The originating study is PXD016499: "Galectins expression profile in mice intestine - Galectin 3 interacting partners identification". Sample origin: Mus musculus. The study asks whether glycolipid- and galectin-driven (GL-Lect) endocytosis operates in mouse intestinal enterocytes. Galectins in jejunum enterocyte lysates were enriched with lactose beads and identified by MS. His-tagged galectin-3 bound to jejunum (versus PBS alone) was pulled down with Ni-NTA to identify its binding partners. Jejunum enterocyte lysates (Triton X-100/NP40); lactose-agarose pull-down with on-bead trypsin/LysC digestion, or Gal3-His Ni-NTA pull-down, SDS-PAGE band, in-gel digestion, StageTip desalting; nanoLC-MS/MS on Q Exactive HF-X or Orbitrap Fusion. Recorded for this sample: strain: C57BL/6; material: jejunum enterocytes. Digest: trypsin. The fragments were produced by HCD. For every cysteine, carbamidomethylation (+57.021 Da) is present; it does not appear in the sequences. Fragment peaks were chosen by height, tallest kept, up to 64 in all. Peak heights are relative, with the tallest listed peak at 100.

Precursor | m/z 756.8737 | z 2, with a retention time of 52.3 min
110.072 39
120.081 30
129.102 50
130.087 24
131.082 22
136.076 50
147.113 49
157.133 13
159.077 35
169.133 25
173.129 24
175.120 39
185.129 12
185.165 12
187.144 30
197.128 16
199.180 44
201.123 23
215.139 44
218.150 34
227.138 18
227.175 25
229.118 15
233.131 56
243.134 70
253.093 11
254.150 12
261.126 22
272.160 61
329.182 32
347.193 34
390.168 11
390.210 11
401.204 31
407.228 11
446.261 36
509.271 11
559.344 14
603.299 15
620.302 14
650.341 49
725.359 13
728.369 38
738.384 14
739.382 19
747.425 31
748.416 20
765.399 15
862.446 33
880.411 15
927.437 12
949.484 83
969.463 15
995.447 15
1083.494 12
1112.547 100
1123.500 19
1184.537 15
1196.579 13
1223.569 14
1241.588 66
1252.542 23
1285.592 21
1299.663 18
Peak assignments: 1112.547 is y10 | 949.484 is y9 | 243.134 is internal-IE | 1241.588 is y11 | 272.160 is b3 | 136.076 is immonium Y | 129.102 is y1-H2O | 147.113 is y1 | 215.139 is internal-TL | 446.261 is y4 | 159.077 is b2 | 218.150 is y2 | 347.193 is y3 | 862.446 is y8 | 329.182 is y3-H2O | 401.204 is b4 | 747.425 is y7 | 187.144 is internal-TL-CO | 130.087 is y1-NH3 | 201.123 is y2-NH3 | 131.082 is a2 | 197.128 is internal-TL-H2O | 229.118 is internal-VE | 559.344 is y5 | 1223.569 is y11-H2O | 157.133 is internal-AI-CO | 185.129 is internal-AI | 254.150 is b3-H2O
Rank 1: SAIEYSDSTLVEAK
Match confidence: very high, 99%
Modifications: none | Monoisotopic mass: 1511.7355 Da | Bonds covered: 11 of 13 | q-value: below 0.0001 | Residues whose order the peaks leave open: S1-A2, S8-T9
Likely co-fragmented peptide: M[Oxidation]IEQDDFDINTR, charge 2, m/z 756.83; its peaks: 175.120 is y1 | 261.126 is b2 | 390.168 is b3 | 390.210 is y3 | 880.411 is y7 | 995.447 is y8 | 1123.500 is y9 | 1252.542 is y10